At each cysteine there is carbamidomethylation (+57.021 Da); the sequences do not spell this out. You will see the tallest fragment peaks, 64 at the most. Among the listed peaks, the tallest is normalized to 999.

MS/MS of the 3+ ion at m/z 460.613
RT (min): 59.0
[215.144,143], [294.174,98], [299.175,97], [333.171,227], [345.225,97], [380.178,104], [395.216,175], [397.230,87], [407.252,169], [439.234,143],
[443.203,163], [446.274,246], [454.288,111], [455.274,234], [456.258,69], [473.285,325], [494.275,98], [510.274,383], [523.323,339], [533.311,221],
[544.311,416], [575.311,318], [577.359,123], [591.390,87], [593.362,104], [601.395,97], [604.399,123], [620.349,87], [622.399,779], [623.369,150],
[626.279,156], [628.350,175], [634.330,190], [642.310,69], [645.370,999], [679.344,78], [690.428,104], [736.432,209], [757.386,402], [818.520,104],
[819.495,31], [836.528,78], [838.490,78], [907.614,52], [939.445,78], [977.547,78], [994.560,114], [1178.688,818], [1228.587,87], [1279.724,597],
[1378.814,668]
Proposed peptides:
  KPPTVVITAQAVR 0.90
Formula: C62H110N18O17; Calculated mass: 1378.8296 Da; Intensity explained: 35%
Peak identities: y3+ = 345.225; y4+ = 473.285; y5+ = 544.311; y6+ = 645.370; b5+ = 523.323; b6+ = 622.399; b8+ = 836.528; b9++ = 454.288; y4-H2O+ = 455.274; y4-NH3+ = 456.258; y6-NH3+ = 628.350; b8-H2O+ = 818.520; b8-NH3+ = 819.495; p++ = 690.428

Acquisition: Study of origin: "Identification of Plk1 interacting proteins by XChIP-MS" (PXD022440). The sample was obtained from Xenopus laevis. The study asks which chromatin-bound and nuclear proteins interact with Polo-like kinase 1 during unperturbed DNA replication in Xenopus egg extracts. Sperm nuclei replicated in extract for 15 or 60 minutes were cross-linked, their chromatin was sheared, and it was immunoprecipitated with anti-Plk1 or pre-immune control serum before shotgun proteomics. The sample: material: chromatin immunoprecipitate from sperm nuclei replicated in egg extract; extract: formaldehyde cross-linked chromatin immunoprecipitation, in-gel tryptic digest. The proteins were cleaved with trypsin. These spectra were measured on TripleTOF 4600.